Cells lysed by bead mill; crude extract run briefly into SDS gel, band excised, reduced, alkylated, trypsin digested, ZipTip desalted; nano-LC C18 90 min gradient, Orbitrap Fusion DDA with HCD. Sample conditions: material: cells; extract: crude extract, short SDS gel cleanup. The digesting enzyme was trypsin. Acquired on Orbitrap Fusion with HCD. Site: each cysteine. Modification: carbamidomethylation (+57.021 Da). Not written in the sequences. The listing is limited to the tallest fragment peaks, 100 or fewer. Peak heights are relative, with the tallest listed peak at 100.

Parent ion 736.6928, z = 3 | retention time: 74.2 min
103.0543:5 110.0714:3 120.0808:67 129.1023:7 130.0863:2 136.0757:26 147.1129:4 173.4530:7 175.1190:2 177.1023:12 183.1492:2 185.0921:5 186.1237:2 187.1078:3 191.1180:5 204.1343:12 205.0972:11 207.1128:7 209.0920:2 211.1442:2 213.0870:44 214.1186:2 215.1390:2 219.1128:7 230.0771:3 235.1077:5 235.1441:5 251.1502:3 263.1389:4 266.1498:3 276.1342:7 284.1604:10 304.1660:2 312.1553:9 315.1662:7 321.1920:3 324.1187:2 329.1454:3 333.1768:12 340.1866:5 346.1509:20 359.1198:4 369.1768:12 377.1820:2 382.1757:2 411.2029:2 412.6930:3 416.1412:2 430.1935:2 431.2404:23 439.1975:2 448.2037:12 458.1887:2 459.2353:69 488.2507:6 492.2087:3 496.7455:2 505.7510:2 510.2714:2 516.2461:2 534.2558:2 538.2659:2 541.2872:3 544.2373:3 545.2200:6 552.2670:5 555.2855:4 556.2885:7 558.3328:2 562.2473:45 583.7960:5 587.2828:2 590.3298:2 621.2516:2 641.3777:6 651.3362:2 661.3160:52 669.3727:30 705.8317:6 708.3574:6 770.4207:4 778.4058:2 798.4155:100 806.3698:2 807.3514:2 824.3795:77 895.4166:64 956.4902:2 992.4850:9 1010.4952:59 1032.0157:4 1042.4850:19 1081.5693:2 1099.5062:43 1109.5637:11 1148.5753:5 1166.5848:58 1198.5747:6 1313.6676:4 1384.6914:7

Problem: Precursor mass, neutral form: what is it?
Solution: Multiplying (m/z − 1.00728) by 3 gives a neutral mass of 2207.057 Da.

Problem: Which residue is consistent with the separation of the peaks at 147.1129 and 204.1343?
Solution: Gap 57.0214: glycine (G), residue mass 57.0215.

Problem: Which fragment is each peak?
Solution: 110.0714 is immonium H, 120.0808 is immonium F, 129.1023 is y1-H2O, 130.0863 is y1-NH3, 136.0757 is immonium Y, 147.1129 is y1, 177.1023 is int. GF-CO, 183.1492 is int. LP-CO, 185.0921 is int. PD-CO, 186.1237 is y2-H2O, 187.1078 is y2-NH3, 191.1180 is int. FA-CO, 204.1343 is y2, 205.0972 is int. GF, 207.1128 is int. AY-CO, 209.0920 is b2, 211.1442 is int. LP, 213.0870 is int. PD, 214.1186 is int. VN, 219.1128 is int. FA, 230.0771 is int. ND, 235.1077 is int. AY, 235.1441 is int. YV-CO, 251.1502 is int. HL, 263.1389 is int. YV, 276.1342 is int. GFA, 304.1660 is int. VGF, 312.1553 is int. PDV, 315.1662 is y3-H2O, 329.1454 is int. VND, 333.1768 is y3, 340.1866 is int. PLE, 346.1509 is b3, 359.1198 is int. NDE, 369.1768 is int. PDVG, 377.1820 is int. YVN, 382.1757 is int. FAY, 412.6930 is y7²⁺, 416.1412 is int. NDEG, 430.1935 is y4-H2O, 431.2404 is a4, 439.1975 is int. GFAY, 448.2037 is y4, 458.1887 is int. VNDE, 459.2353 is b4, 492.2087 is int. YVND, 496.7455 is b9-H2O²⁺, 505.7510 is b9²⁺, 516.2461 is int. PDVGF, 544.2373 is y5-H2O, 545.2200 is y5-NH3, 552.2670 is int. PLEPD, 555.2855 is b10²⁺, 556.2885 is b5, 562.2473 is y5, 583.7960 is b11²⁺, 587.2828 is int. PDVGFA, 641.3777 is a6, 651.3362 is int. PLEPDV, 661.3160 is y6, 669.3727 is b6, 705.8317 is y13²⁺, 770.4207 is a7, 798.4155 is b7, 806.3698 is y7-H2O, 807.3514 is y7-NH3, 824.3795 is y7, 895.4166 is y8, 992.4850 is b9-H2O, 1010.4952 is b9, 1042.4850 is y9, 1081.5693 is a10, 1099.5062 is y10, 1109.5637 is b10, 1148.5753 is b11-H2O, 1166.5848 is b11, 1198.5747 is y11, 1384.6914 is b13

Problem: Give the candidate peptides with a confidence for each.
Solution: (-17.03)-QPHLPLEPDVGFAYVNDEGK
Probability correct: 99%